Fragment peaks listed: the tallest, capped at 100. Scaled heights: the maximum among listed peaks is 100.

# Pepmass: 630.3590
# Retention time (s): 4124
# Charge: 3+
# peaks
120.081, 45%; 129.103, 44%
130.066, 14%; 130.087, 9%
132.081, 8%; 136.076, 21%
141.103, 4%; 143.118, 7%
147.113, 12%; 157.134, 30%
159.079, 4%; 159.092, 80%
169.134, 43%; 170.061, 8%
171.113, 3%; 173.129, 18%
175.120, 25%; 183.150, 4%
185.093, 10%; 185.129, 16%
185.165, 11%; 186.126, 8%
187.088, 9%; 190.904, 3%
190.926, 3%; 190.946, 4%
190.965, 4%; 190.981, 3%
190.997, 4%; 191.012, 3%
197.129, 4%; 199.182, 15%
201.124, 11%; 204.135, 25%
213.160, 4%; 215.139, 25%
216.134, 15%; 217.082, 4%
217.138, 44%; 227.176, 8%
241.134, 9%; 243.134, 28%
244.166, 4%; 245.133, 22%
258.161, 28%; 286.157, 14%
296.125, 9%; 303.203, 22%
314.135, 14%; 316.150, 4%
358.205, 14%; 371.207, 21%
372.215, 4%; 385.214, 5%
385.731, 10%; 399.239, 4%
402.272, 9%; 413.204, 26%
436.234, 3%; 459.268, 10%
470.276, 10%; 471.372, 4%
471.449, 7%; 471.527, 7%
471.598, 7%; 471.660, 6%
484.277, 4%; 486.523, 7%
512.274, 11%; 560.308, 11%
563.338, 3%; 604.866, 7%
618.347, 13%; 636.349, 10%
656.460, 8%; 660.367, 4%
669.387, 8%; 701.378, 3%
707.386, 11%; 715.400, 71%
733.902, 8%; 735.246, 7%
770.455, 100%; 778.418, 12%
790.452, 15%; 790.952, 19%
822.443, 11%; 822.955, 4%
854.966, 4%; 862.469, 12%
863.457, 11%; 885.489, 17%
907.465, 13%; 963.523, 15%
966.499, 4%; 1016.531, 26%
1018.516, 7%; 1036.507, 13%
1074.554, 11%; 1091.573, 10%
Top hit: ALWVISKQTFPSEVVGK
P(correct): 99%
Competing matches: none found
Calculated monoisotopic mass: 1888.0458 Da | Error: +4.9 ppm | Matched intensity: 39% | Backbone bonds with an ion: 12 of 16 | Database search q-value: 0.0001 | Species: Homo sapiens | Order not fixed by the main ion series: A1-L2, I5-K7, S12-E13
Ion assignments: 147.113 = y1, 204.135 = y2, 303.203 = y3, 402.272 = y4, 618.347 = y6, 715.400 = y7, 358.205 = y7++, 862.469 = y8, 963.523 = y9, 1091.573 = y10, 185.129 = b2, 371.207 = b3, 470.276 = b4, 129.103 = y1-H2O, 130.087 = y1-NH3, 186.126 = y2-H2O, 1074.554 = y10-NH3, 157.134 = a2, 296.125 = PSE-H2O internal, 314.135 = PSE internal, 316.150 = SEV internal, 399.239 = LWV internal, 413.204 = PSEV internal, 512.274 = PSEVV internal, 120.081 = imm. F, 159.092 = imm. W

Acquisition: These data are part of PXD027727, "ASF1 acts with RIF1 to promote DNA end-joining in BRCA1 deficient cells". The sample derives from Homo sapiens. Recorded for this sample: strain: HEK293T; material: cells; genotype: SFB tag knock-in at endogenous RIF1 N-terminus; treatment: bait: SFB-RIF1; extract: chromatin fraction, tandem affinity purification. The peptides come from proteins digested with trypsin. How were the spectra acquired? On Q Exactive HF, using HCD.